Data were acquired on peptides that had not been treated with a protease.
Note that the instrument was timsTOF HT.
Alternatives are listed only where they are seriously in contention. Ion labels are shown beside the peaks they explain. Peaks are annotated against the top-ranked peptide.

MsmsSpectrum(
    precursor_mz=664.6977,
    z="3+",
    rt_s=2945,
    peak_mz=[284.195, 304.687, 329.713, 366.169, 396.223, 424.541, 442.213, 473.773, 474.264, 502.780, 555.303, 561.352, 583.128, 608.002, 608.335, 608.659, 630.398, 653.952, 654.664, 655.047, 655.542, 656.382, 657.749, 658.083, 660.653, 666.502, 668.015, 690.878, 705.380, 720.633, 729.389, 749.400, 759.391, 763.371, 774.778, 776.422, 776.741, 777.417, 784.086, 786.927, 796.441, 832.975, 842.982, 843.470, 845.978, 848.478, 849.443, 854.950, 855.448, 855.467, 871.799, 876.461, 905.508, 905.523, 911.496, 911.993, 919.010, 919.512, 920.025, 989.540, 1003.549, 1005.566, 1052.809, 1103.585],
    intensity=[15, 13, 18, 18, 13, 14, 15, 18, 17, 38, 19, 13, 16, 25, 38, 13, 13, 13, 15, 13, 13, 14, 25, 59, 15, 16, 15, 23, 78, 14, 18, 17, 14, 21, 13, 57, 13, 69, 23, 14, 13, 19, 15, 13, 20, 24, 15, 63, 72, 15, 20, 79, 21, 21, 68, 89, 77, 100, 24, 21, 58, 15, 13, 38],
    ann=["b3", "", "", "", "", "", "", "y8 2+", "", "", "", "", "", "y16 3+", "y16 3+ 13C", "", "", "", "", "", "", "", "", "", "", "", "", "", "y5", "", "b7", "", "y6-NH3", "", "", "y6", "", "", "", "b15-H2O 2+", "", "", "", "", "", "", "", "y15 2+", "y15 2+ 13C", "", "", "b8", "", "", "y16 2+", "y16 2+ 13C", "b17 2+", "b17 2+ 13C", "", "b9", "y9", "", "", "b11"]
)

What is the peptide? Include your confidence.
GLLSSRDFLGGLAFRVFH (0.99)